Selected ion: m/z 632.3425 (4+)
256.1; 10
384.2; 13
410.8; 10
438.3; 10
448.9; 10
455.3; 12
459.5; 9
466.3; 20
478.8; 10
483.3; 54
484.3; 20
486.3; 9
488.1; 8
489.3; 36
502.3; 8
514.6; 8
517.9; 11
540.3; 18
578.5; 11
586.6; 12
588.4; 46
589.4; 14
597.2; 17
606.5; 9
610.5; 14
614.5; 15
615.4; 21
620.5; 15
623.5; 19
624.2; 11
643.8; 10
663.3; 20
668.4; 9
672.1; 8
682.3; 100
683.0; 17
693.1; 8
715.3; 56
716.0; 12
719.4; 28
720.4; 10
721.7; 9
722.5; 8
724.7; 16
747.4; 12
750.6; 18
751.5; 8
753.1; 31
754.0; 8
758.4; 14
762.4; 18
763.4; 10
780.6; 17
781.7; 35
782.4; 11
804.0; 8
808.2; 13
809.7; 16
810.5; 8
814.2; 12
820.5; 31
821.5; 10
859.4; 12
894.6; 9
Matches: {"ALAQVGGAAAVIGPHDEVLHSTVSAR": "99%"}
Elemental formula: C109H180N34O35 | Theoretical neutral mass: 2525.3350 Da | Intensity explained: 39% | Backbone bonds with an ion: 10 of 25 | Protein: Sensor-like histidine kinase SenX3 (H641_04638, U1GFL4) | Protein positions: 51-76 | Taxon: Cutibacterium granulosum | Neutral mass: 2525.341 Da | Order not shown by the fragments: A1-L2, A10-V11, P14-R26
Fragment matches: 256.1 = b(3), 384.2 = b(4), 483.3 = b(5), 484.3 = b(5) iso1, 540.3 = b(6) or b(13)^2+, 597.2 = b(7), 620.5 = y(6) or y(18)^3+, 668.4 = b(8), 682.3 = y(21)^3+, 715.3 = y(22)^3+ or b(16)^2+, 722.5 = b(9)-NH3, 724.7 = y(13)^2+, 753.1 = y(14)^2+, 781.7 = y(24)^3+, 809.7 = y(15)^2+, 894.6 = y(17)^2+

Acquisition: Sampled organism(s): Cutibacterium granulosum DSM 20700. Enzymatic digestion was performed using trypsin. The instrument was Orbitrap Fusion Lumos, and the fragmentation method was CID. Fragments were measured at unit resolution, so match them within 0.5 m/z.